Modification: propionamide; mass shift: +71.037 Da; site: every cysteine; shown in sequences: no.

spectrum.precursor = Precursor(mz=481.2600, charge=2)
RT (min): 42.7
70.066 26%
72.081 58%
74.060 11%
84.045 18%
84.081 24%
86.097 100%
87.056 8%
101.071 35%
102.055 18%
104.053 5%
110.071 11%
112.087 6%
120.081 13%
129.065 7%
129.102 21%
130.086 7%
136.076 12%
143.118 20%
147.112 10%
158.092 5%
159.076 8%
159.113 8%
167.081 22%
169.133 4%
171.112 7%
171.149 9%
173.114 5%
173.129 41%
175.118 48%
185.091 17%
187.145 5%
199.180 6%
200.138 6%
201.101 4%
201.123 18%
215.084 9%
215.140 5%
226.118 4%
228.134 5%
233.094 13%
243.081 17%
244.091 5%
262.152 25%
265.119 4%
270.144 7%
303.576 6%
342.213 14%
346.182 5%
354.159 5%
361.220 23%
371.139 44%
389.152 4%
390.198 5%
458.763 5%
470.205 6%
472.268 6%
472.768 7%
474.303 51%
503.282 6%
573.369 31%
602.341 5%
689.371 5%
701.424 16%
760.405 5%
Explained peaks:
* 175.118 = y1
* 262.152 = y2
* 361.220 = y3
* 474.303 = y4
* 573.369 = y5
* 701.424 = y6
* 389.152 = b3
* 158.092 = y1-NH3
* 342.213 = y6-H2O²⁺
* 243.081 = b2-H2O
* 371.139 = b3-H2O
* 470.205 = b4-H2O
* 102.055 = a1
* 233.094 = a2
* 200.138 = int. QV-CO
* 228.134 = int. QV
* 72.081 = immonium V
* 84.045 = immonium E-H2O
* 86.097 = immonium L/I
* 101.071 = immonium Q
* 104.053 = immonium M
* 112.087 = immonium R-NH3
Call: EMQVLVSR, probability 99%
PTMs: none; Elemental formula: C40H72N12O13S; Precursor error: -0.8 ppm; Bond coverage: 6 of 7; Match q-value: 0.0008

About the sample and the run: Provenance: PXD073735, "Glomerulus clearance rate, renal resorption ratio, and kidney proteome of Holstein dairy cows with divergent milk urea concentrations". Taxonomy: Bos taurus. Sample details: strain: German Holstein; material: kidney cortex and medulla; medium: total mixed ration, 15% crude protein. The sample was digested using trypsin. The spectra were recorded on Q Exactive HF.